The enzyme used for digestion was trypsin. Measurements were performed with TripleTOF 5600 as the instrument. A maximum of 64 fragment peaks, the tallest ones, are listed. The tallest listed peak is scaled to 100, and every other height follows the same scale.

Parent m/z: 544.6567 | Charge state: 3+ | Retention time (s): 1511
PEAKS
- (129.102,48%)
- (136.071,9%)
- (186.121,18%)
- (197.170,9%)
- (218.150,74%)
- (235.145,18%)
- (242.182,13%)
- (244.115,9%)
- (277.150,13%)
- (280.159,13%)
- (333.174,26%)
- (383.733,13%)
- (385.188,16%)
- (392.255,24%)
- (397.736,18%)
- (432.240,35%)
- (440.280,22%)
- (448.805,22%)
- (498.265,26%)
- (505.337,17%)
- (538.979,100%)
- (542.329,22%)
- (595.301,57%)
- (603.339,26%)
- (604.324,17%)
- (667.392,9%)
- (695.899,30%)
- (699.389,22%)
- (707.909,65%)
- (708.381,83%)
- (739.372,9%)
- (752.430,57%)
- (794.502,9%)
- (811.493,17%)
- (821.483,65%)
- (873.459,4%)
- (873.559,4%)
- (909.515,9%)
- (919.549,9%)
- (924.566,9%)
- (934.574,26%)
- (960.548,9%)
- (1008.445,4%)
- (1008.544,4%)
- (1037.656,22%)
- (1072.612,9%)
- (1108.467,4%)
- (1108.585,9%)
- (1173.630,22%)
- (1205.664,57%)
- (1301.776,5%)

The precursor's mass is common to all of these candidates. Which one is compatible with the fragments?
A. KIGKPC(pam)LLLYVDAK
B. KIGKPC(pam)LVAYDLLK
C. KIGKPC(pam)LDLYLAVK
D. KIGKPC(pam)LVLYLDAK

Option A, KIGKPC(pam)LLLYVDAK. Matches among the b and y ions: 18 for A, 10 for B, 10 for C and 13 for D.

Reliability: 0.99
Fragment ions: 218.15 = y_2; 333.17 = y_3; 432.24 = y_4; 595.30 = y_5; 708.38 = y_6; 821.48 = y_7; 934.57 = y_8; 1108.59 = y_9; 1205.66 = y_10; 603.34 = y_10^2+; 667.39 = y_11^2+; 695.90 = y_12^2+; 752.43 = y_13^2+; 242.18 = b_2; 811.49 = b_7; 924.57 = b_8; 1037.66 = b_9; 707.91 = b_12^2+; 129.10 = y_1-H2O; 397.74 = b_7-NH3^2+; 699.39 = b_12-NH3^2+; 538.98 = precursor-NH3^3+; 385.19 = PC(pam)L internal